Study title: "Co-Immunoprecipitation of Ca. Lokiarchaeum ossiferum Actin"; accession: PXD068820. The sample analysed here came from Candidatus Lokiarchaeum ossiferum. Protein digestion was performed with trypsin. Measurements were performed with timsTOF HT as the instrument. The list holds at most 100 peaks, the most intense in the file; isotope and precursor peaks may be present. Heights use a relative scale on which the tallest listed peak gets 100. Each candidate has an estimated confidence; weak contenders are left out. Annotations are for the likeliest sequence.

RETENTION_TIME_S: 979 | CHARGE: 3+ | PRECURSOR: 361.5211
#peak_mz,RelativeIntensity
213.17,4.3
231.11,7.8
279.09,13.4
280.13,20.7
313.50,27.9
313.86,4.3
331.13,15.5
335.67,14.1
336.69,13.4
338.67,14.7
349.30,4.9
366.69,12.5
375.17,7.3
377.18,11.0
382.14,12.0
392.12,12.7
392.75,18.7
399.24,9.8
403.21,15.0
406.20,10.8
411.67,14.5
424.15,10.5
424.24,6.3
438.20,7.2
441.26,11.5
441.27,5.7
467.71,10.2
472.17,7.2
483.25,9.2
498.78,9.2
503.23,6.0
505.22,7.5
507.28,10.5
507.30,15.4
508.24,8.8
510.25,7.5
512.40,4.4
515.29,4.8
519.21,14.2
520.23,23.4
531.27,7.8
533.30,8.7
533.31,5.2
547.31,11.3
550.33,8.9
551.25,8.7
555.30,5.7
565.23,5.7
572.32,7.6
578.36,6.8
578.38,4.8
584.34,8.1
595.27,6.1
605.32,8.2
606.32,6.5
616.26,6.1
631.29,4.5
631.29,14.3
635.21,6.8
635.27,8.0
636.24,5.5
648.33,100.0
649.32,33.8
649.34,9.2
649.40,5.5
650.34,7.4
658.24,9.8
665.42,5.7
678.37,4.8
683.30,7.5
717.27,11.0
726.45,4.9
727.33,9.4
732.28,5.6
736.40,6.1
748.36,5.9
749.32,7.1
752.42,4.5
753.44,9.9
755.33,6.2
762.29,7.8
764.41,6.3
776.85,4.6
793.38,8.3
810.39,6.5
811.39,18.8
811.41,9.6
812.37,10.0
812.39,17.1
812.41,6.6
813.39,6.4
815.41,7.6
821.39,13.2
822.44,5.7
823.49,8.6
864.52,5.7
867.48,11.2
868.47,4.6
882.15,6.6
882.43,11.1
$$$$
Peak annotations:
m/z 533.30: y4
m/z 648.33: y5 +D
m/z 811.39: y6 +Y
m/z 406.20: y6^2
m/z 882.43: y7 +A
m/z 515.29: y4-H2O
m/z 631.29: y5-NH3
m/z 793.38: y6-H2O
m/z 649.34: y5 13C
m/z 650.34: y5 13C2
Putative peptide: ISAYDETRK
P(correct): 0.95
Mods: none
Molecular formula: C46H75N13O17
Precursor error: +1.0 ppm
Share of listed intensity explained: 19%
Neutral mass: 1081.541 Da